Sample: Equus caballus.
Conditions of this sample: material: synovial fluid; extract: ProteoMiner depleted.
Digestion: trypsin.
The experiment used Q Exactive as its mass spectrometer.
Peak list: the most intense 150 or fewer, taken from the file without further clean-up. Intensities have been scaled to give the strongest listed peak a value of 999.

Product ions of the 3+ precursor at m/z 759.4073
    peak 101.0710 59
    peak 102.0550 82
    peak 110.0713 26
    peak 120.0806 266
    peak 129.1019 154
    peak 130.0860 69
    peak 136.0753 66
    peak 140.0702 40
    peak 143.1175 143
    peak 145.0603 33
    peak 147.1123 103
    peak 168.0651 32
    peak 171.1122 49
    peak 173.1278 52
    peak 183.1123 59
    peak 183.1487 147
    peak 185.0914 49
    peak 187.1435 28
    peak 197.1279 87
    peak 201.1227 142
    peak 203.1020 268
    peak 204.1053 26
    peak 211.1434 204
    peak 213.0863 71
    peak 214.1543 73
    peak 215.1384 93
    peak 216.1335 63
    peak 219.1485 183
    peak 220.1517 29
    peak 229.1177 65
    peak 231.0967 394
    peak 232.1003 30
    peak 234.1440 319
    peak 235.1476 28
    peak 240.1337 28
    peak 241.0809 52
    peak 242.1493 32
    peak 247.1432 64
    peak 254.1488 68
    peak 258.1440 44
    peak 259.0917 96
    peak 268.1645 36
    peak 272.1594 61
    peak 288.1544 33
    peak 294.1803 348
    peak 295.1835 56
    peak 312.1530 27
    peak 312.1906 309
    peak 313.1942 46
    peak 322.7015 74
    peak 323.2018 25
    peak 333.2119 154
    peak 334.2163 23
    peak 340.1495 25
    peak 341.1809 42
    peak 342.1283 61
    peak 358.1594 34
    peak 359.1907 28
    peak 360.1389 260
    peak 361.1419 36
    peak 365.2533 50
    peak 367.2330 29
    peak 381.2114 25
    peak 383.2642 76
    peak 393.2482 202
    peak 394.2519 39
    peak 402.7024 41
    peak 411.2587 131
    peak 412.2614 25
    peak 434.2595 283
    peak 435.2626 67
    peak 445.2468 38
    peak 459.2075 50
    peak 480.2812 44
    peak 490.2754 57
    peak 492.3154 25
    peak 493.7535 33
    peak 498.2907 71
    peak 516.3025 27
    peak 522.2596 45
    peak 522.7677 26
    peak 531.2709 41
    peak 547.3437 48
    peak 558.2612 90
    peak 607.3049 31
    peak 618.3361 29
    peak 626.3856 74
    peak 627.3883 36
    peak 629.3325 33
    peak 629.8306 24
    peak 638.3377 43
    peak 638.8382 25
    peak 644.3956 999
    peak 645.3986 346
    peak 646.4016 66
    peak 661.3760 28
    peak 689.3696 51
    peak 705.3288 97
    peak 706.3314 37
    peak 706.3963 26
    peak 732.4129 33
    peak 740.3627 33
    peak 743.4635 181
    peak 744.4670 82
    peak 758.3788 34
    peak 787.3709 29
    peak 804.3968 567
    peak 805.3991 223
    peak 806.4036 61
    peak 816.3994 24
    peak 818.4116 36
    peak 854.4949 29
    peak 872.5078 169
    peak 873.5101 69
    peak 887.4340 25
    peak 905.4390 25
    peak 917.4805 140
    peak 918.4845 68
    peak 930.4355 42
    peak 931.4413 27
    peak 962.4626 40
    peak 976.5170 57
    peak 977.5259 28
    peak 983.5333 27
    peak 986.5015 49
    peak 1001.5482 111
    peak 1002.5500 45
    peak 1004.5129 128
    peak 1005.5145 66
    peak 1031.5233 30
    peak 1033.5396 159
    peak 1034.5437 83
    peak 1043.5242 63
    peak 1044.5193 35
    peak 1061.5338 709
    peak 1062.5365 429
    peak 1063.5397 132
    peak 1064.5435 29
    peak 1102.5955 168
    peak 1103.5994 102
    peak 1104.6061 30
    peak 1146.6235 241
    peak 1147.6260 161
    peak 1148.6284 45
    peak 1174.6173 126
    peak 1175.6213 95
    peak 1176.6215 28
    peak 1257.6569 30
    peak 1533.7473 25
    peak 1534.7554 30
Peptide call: VFSRQADLSGITEEVPLTVSK
Certainty: firm, 99%
PTMs: none
Mass error: -2.6 ppm
Precursor neutral mass: 2275.200 Da
Order not shown by the fragments: V1-F2, S3-R4
Peak annotations: 147.1123 [y(1)], 234.1440 [y(2)], 333.2119 [y(3)], 434.2595 [y(4)], 547.3437 [y(5)], 644.3956 [y(6)], 322.7015 [y(6) 2+], 743.4635 [y(7)], 872.5078 [y(8)], 1001.5482 [y(9)], 1102.5955 [y(10)], 247.1432 [b(2)], 490.2754 [b(4)], 618.3361 [b(5)], 689.3696 [b(6)], 804.3968 [b(7)], 402.7024 [b(7) 2+], 917.4805 [b(8)], 1004.5129 [b(9)], 1061.5338 [b(10)], 531.2709 [b(10) 2+], 1174.6173 [b(11)], 638.3377 [b(12) 2+], 1533.7473 [b(14)], 129.1019 [y(1)-H2O], 130.0860 [y(1)-NH3], 216.1335 [y(2)-H2O], 626.3856 [y(6)-H2O], 854.4949 [y(8)-H2O], 983.5333 [y(9)-H2O], 787.3709 [b(7)-NH3], 986.5015 [b(9)-H2O], 493.7535 [b(9)-H2O 2+], 1043.5242 [b(10)-H2O], 1257.6569 [b(12)-H2O], 629.3325 [b(12)-H2O 2+], 219.1485 [a(2)], 661.3760 [a(6)], 976.5170 [a(9)], 1033.5396 [a(10)], 1146.6235 [a(11)], 143.1175 [int GI-CO], 145.0603 [int SG], 171.1122 [int GI], 173.1278 [int LS-CO], 183.1123 [int LS-H2O], 183.1487 [int PL-CO], 187.1435 [int IT-CO], 197.1279 [int VP], 201.1227 [int LS], 203.1020 [int TE-CO], 211.1434 [int PL], 213.0863 [int TE-H2O], 215.1384 [int IT], 229.1177 [int DL], 231.0967 [int TE], 240.1337 [int LSG-H2O], 241.0809 [int EE-H2O], 254.1488 [int GIT-H2O], 258.1440 [int LSG], 259.0917 [int EE], 272.1594 [int GIT], 288.1544 [int TVS], 294.1803 [int PLT-H2O], 312.1906 [int PLT], 340.1495 [int EEV-H2O], 342.1283 [int TEE-H2O], 358.1594 [int EEV], 359.1907 [int SGIT], 360.1389 [int TEE], 411.2587 [int VPLT], 459.2075 [int TEEV], 498.2907 [int PLTVS], 101.0710 [imm(Q)], 102.0550 [imm(E)], 120.0806 [imm(F)], 204.1053 [int TE-CO isotope], 220.1517 [a(2) isotope], 232.1003 [int TE isotope], 235.1476 [y(2) isotope], 295.1835 [int PLT-H2O isotope], 313.1942 [int PLT isotope], 323.2018 [y(6) 2+ isotope], 334.2163 [y(3) isotope], 361.1419 [int TEE isotope], 412.2614 [int VPLT isotope], 435.2626 [y(4) isotope], 627.3883 [y(6)-H2O isotope], 629.8306 [b(12)-H2O 2+ isotope], 638.8382 [b(12) 2+ isotope], 645.3986 [y(6) isotope], 646.4016 [y(6) 2nd isotope], 744.4670 [y(7) isotope], 805.3991 [b(7) isotope], 806.4036 [b(7) 2nd isotope], 873.5101 [y(8) isotope], 918.4845 [b(8) isotope], 977.5259 [a(9) isotope], 1002.5500 [y(9) isotope], 1005.5145 [b(9) isotope], 1034.5437 [a(10) isotope], 1044.5193 [b(10)-H2O isotope], 1062.5365 [b(10) isotope], 1063.5397 [b(10) 2nd isotope], 1064.5435 [b(10) 3rd isotope], 1103.5994 [y(10) isotope], 1104.6061 [y(10) 2nd isotope], 1147.6260 [a(11) isotope], 1148.6284 [a(11) 2nd isotope], 1175.6213 [b(11) isotope], 1176.6215 [b(11) 2nd isotope], 1534.7554 [b(14) isotope]